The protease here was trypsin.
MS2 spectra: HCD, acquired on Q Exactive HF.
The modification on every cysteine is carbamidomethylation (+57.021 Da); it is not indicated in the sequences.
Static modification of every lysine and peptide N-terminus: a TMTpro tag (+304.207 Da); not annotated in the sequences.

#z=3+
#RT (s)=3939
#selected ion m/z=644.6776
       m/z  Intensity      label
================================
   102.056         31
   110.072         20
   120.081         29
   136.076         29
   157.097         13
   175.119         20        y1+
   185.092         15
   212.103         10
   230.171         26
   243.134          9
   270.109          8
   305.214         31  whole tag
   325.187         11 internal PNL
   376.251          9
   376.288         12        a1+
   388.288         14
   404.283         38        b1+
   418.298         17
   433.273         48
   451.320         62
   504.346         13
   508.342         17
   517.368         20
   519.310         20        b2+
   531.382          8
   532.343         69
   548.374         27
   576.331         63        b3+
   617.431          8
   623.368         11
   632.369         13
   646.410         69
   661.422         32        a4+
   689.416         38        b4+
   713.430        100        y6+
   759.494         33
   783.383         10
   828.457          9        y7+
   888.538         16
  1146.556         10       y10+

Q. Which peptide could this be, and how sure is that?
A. VN[Deamidated]GIPSCADPNLLTR (very high)